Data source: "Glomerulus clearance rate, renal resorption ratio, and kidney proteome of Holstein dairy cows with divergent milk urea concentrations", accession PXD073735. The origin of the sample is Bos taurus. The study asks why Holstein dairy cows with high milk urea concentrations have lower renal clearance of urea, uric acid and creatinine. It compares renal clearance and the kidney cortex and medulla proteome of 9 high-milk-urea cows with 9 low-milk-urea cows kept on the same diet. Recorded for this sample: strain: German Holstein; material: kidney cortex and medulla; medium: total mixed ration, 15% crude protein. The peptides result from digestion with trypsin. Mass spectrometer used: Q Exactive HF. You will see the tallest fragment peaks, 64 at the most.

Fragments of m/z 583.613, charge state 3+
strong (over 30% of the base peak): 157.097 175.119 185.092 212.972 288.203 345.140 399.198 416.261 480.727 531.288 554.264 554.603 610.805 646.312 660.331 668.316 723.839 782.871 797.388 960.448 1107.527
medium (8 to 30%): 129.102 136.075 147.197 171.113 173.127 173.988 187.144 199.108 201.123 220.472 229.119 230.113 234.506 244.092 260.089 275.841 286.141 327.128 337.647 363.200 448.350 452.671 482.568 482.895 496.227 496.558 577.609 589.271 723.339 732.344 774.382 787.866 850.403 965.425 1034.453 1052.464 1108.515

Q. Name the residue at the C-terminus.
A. Arginine, symbol R.

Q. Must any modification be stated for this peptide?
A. None to report.

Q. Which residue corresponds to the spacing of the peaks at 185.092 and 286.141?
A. With a residue mass of 101.048, threonine (T) matches the gap of 101.049.

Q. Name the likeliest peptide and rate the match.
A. SPTQDIFYHEDQIR - secure, 99%

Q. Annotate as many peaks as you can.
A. 175.119 -> y1, 288.203 -> y2, 416.261 -> y3, 531.288 -> y4, 660.331 -> y5, 797.388 -> y6, 399.198 -> y6 2+, 960.448 -> y7, 480.727 -> y7 2+, 1107.527 -> y8, 554.264 -> y8 2+, 610.805 -> y9 2+, 668.316 -> y10 2+, 732.344 -> y11 2+, 782.871 -> y12 2+, 554.603 -> y13 3+, 185.092 -> b2, 286.141 -> b3, 787.866 -> b13 2+, 723.339 -> y11-H2O 2+, 723.839 -> y11-NH3 2+, 157.097 -> a2, 577.609 -> p-H2O 3+, 171.113 -> internal PT-CO, 199.108 -> internal PT, 201.123 -> internal DI-CO, 229.119 -> internal DI, 230.113 -> internal TQ, 244.092 -> internal QD, 327.128 -> internal TQD-H2O, 345.140 -> internal TQD, 136.075 -> immonium Y